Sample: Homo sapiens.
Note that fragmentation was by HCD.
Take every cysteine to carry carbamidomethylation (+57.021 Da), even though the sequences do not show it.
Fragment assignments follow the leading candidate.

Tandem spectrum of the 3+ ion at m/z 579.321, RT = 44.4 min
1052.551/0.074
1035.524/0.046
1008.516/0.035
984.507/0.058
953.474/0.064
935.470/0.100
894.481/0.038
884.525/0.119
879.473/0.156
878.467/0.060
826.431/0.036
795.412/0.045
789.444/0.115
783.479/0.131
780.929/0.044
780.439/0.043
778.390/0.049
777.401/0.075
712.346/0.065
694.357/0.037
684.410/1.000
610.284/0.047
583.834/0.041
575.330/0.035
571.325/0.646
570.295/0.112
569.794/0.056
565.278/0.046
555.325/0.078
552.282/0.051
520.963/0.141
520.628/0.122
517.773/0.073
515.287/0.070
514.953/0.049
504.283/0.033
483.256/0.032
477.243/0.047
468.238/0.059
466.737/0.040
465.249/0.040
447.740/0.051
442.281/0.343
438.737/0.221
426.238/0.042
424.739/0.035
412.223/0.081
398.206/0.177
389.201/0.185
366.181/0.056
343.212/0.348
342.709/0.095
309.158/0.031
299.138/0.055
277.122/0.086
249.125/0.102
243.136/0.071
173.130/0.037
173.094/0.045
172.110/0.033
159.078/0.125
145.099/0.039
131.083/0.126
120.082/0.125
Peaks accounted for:
  131.083 a2
  159.078 b2
  172.110 y3++
  243.136 LE internal
  299.138 PSN internal
  342.709 y6++
  343.212 y3
  412.223 PSNL internal
  426.238 PQTV internal
  442.281 y4
  552.282 b6-H2O
  555.325 y10++
  570.295 b6
  571.325 y5
  583.834 y11++
  610.284 b7-NH3
  684.410 y6
  780.439 y15-H2O++
  780.929 y15-NH3++
  783.479 y7
  789.444 y15++
  884.525 y8
  935.470 b10-H2O
  953.474 b10
  1035.524 b11-NH3
  1052.551 b11
Top candidate: SAPSNLGPQTVLEVPAR
P(correct): 99%
Other possibilities: n/a
PTMs: none | Chemical formula: C75H126N22O25 | Theoretical neutral mass: 1734.9264 Da | Explained intensity: 60% | Protein match: Transmembrane protein C16orf54 (C16orf54, Q6UWD8) | Protein's organism: Homo sapiens